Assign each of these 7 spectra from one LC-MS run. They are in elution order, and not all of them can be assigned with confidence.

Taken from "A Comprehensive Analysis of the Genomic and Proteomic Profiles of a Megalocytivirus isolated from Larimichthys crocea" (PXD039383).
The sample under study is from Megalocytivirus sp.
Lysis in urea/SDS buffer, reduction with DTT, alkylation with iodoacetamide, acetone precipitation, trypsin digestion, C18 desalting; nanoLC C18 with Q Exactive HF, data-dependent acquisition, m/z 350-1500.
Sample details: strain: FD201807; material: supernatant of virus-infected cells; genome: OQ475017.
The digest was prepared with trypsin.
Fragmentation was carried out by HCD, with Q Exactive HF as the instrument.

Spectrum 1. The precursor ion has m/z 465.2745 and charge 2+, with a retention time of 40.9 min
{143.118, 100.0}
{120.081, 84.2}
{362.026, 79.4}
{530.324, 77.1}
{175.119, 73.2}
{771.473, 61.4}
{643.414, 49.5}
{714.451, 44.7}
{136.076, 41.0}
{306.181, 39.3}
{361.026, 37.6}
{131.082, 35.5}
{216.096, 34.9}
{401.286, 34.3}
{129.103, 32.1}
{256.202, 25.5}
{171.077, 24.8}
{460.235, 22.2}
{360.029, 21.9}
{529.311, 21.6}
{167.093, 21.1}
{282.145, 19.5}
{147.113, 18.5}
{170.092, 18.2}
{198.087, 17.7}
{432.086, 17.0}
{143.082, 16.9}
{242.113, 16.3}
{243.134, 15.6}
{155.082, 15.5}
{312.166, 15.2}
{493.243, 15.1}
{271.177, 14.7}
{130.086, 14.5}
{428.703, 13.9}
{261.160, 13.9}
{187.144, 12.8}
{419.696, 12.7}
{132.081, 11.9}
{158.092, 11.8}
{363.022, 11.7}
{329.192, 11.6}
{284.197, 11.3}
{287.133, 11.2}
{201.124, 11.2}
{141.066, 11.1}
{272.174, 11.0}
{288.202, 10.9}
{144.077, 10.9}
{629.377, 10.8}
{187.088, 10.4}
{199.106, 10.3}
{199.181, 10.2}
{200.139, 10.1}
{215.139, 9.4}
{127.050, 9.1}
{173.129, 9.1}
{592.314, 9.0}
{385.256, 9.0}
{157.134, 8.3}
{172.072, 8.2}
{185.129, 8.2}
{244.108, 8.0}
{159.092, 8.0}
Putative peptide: (cam)-TGALELLR - 0.85
Modified residues: carbamidomethylation on the N-terminus
Formula: C40H72N12O13
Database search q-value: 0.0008
Protein match: Gelsolin (GSN, Q3SX14)
Identified fragments: y1 (175.119); y2 (288.202); y3 (401.286); y4 (530.324); y5 (643.414); y6 (714.451); y7 (771.473); b2 (216.096); b3 (287.133); y1-NH3 (158.092); y2-NH3 (271.177); b2-H2O (198.087); a1 (131.082)

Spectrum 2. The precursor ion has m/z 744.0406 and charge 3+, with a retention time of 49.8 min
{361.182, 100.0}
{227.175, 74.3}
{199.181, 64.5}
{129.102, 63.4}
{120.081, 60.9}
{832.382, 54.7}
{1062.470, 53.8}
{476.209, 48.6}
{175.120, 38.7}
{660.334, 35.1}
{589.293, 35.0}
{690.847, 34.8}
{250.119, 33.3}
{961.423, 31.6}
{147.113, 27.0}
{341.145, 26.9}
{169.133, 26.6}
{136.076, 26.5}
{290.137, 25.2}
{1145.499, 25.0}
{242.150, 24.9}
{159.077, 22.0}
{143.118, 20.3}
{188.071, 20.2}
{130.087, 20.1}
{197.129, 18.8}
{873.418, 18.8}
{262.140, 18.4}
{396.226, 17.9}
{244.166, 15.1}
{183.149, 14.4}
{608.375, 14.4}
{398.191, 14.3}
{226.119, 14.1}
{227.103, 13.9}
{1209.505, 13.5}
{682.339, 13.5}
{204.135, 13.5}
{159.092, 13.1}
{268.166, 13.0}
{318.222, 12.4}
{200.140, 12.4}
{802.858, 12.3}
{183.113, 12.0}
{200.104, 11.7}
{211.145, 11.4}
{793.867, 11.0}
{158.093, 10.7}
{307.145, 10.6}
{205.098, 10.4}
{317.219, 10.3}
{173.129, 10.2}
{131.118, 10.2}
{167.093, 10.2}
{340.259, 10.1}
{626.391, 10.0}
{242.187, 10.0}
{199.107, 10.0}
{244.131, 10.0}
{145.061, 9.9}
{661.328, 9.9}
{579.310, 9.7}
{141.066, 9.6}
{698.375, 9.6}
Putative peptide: ILLQGTPVAQM(ox)TED(cam)AIDGER - 0.75
Identified fragments: y1 (175.120); y3 (361.182); y4 (476.209); y5 (589.293); y6 (660.334); y7 (832.382); y8 (961.423); y9 (1062.470); y10 (1209.505); y14(2+) (802.858); b2 (227.175); b3 (340.259); b6 (626.391); y1-NH3 (158.093); y10-CH4SO (1145.499); y14-H2O(2+) (793.867); b6-H2O (608.375); a2 (199.181); int(GT-H2O) (141.066); int(GT) (159.077); int(PV-CO) (169.133); int(PV) (197.129); int(TP) (199.107); int(AQ) (200.104); int(LQ) (242.150); int(PVA) (268.166); int(PVAQ) (396.226)

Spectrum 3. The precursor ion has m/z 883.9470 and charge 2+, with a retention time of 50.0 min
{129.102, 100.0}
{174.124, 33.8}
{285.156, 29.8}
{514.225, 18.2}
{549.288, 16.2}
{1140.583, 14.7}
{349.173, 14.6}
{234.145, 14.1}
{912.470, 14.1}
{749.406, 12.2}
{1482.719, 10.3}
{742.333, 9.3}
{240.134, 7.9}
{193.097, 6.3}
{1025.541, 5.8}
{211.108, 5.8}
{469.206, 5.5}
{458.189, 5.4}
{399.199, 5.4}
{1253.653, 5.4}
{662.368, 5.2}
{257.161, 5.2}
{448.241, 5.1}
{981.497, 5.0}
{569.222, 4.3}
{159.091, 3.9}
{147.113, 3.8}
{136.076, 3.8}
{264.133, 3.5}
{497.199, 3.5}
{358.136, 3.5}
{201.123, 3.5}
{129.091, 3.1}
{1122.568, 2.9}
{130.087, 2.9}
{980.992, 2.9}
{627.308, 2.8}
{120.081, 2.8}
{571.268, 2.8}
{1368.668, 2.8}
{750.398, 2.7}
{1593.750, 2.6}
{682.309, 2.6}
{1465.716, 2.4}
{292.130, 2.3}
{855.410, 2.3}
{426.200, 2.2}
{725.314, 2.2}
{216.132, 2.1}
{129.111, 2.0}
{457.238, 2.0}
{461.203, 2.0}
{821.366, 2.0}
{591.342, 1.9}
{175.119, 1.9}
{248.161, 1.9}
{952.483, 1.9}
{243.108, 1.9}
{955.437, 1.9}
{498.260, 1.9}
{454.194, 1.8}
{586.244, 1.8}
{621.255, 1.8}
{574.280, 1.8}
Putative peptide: (cam)-VQNDIDIYSLTVDSK - 0.65
Identified fragments: y1 (147.113); y2 (234.145); y3 (349.173); y4 (448.241); y5 (549.288); y6 (662.368); y7 (749.406); y8 (912.470); y9 (1025.541); y10 (1140.583); y11 (1253.653); y12 (1368.668); y13 (1482.719); b2 (285.156); b3 (399.199); b4 (514.225); b5 (627.308); b6 (742.333); b7 (855.410); y1-NH3 (130.087); y2-H2O (216.132); y10-H2O (1122.568); y13-NH3 (1465.716); y14-NH3 (1593.750); b4-NH3 (497.199); b6-NH3 (725.314); a1 (129.102); a2 (257.161); int(SL) (201.123); int(QN) (243.108); int(QND) (358.136); int(NDID) (458.189); Y immonium (136.076)

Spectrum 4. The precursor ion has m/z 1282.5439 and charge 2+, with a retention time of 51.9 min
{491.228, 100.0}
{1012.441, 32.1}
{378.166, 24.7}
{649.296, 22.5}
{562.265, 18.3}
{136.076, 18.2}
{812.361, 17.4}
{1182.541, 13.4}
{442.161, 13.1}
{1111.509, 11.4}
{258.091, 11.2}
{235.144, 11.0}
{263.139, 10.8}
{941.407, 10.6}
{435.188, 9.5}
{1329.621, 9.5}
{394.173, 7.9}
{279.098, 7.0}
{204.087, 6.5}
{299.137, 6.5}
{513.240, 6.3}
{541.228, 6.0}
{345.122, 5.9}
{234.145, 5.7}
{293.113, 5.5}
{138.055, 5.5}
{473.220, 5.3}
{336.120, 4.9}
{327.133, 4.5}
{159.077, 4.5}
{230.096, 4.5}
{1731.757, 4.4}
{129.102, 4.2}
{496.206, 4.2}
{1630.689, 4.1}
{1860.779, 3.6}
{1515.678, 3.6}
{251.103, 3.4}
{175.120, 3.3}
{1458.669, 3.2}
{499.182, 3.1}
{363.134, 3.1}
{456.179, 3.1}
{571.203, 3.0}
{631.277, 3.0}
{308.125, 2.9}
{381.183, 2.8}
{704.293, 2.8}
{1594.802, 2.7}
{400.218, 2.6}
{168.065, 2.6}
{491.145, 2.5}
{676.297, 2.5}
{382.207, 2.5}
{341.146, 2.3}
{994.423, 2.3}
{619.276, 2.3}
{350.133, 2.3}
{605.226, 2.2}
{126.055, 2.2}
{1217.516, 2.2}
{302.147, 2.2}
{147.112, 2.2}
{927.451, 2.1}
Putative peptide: VYDYYETDE(cam)FAVAEYSAPC(cam)SK - 0.50 or VYDYYETD(cam)EFAVAEYSAPC(cam)SK - 0.25
The peaks do not settle the modification site.
Identified fragments, assuming the first: y1 (147.112); y2 (234.145); y3 (394.173); y4 (491.228); y5 (562.265); y6 (649.296); y7 (812.361); y8 (941.407); y9 (1012.441); y10 (1111.509); y11 (1182.541); y12 (1329.621); y13 (1515.678); y15 (1731.757); y16 (1860.779); b2 (263.139); b3 (378.166); b4 (541.228); b5 (704.293); y1-H2O (129.102); y4-H2O (473.220); y9-H2O (994.423); a2 (235.144); a5 (676.297); int(SA) (159.077); int(PC(cam)-CO) (230.096); int(YS) (251.103); int(PC(cam)) (258.091); int(YD) (279.098); int(YE) (293.113); int(YY-CO) (299.137); int(YY) (327.133); int(PC(cam)S) (345.122); int(YDY) (442.161); int(YYE) (456.179); int(DYYE) (571.203); int(YDYY) (605.226); Y immonium (136.076)

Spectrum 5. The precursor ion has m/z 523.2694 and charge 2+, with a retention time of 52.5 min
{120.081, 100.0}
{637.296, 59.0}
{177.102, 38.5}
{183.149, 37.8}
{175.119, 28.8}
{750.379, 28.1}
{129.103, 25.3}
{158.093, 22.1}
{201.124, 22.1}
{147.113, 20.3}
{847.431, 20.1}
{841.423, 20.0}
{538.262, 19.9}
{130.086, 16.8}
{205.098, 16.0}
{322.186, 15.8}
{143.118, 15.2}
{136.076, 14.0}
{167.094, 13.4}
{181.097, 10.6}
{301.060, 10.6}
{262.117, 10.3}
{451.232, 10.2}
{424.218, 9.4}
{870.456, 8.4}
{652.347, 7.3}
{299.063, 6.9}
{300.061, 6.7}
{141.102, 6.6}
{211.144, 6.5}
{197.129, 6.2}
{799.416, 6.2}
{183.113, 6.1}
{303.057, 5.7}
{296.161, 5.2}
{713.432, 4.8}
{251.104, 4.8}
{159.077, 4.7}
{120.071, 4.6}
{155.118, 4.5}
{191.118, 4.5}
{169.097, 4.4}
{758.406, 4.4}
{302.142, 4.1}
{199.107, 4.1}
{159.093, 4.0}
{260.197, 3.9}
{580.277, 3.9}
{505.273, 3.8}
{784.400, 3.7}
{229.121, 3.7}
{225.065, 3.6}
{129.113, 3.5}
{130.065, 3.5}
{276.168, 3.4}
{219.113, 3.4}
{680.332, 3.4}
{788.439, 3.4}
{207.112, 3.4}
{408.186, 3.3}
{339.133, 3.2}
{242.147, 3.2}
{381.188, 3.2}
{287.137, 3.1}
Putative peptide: (fo)-VAPLGEEFR - 0.85
Modified residues: formylation on the N-terminus
Formula: C47H72N12O15
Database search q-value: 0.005
Protein match: Apolipoprotein A-I (APOA1, P15497)
Identified fragments: y1 (175.119); y2 (322.186); y3 (451.232); y4 (580.277); y5 (637.296); y6 (750.379); y7 (847.431); y7(2+) (424.218); b2 (199.107); b3 (296.161); y1-NH3 (158.093); b2-H2O (181.097); int(AP-CO) (141.102); int(AP) (169.097); int(PL-CO) (183.149); int(PL) (211.144); F immonium (120.081); R immonium (129.113)

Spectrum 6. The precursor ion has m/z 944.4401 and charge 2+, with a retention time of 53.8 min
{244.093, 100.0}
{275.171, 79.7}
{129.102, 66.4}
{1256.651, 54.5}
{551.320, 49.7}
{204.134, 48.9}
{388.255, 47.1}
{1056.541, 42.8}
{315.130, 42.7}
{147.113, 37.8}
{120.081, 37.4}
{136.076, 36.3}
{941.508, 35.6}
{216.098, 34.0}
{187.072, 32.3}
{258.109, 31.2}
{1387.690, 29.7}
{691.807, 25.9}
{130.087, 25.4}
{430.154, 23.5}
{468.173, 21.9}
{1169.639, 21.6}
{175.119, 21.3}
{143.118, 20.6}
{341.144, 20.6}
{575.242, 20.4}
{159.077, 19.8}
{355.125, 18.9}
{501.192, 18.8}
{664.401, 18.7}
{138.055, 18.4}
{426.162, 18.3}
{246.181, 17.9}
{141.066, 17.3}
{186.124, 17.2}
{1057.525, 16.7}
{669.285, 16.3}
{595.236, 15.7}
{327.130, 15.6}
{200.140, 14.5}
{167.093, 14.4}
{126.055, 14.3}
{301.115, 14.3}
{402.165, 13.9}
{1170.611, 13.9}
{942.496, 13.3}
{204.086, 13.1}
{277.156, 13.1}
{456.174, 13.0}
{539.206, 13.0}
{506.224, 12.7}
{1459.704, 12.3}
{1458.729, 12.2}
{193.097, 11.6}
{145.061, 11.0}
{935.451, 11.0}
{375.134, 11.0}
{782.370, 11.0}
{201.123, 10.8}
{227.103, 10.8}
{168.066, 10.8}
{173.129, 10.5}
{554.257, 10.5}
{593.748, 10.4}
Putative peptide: (cam)-GEADAMSLDGGYLYIAGK - 0.30 or GE(cam)ADAMSLDGGYLYIAGK - 0.30 or GEAD(cam)AMSLDGGYLYIAGK - 0.10
The peaks do not settle the modification site.
Identified fragments, assuming the first: y1 (147.113); y2 (204.134); y3 (275.171); y4 (388.255); y5 (551.320); y6 (664.401); y9 (941.508); y10 (1056.541); y12 (1256.651); y13 (1387.690); y14 (1458.729); b2 (244.093); b3 (315.130); b4 (430.154); b5 (501.192); y1-H2O (129.102); y1-NH3 (130.087); y2-H2O (186.124); a2 (216.098); a4 (402.165); int(AD-CO) (159.077); int(SL-CO) (173.129); int(AD) (187.072); int(SL) (201.123); int(ADA) (258.109); int(YL) (277.156); Y immonium (136.076)

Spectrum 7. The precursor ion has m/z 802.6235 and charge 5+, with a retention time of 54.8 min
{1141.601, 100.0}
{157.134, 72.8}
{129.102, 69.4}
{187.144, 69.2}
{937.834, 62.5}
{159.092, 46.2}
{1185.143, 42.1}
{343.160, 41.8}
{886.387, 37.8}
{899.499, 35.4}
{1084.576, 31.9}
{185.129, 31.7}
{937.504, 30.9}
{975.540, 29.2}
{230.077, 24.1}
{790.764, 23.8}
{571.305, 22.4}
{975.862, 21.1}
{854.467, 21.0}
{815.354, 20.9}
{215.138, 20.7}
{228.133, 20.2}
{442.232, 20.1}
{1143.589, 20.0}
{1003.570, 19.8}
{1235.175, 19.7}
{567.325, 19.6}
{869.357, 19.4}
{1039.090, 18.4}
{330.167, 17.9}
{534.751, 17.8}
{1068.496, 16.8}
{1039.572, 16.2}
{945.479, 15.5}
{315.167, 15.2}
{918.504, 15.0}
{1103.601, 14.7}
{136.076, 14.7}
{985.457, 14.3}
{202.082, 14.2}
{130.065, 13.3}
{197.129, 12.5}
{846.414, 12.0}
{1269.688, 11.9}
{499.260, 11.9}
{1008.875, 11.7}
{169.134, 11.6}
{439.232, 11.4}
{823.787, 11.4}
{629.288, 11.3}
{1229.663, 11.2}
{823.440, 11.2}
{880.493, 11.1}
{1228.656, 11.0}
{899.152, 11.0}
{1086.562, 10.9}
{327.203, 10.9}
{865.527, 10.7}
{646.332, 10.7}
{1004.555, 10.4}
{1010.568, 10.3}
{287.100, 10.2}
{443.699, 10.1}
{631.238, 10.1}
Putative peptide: AISNNEADAVTLDGGLVYEAGLKPNNLKPVVAEFH(cam)GTK - 0.70
Identified fragments: y4 (499.260); y5 (646.332); y7 (846.414); y8 (945.479); y10 (1141.601); y10(2+) (571.305); y11 (1269.688); y15(2+) (854.467); y16(2+) (918.504); y18(2+) (1003.570); y19(2+) (1039.090); y20(2+) (1103.601); y21(2+) (1185.143); y22(3+) (823.440); y25(3+) (899.152); y26(3+) (937.504); y28(3+) (1008.875); b2 (185.129); b6 (629.288); b8 (815.354); b9 (886.387); b10 (985.457); y1-H2O (129.102); b9-NH3 (869.357); b11-H2O (1068.496); a2 (157.134); int(PV-CO) (169.134); int(TL-CO) (187.144); int(PV) (197.129); int(SN) (202.082); int(TL) (215.138); int(NL) (228.133); int(DGG) (230.077); int(ISN) (315.167); int(GGLV) (327.203); int(TLD) (330.167); int(LDGG) (343.160); int(PNNL) (439.232); int(PNNLK) (567.325); Y immonium (136.076); y26(3+)+i (937.834)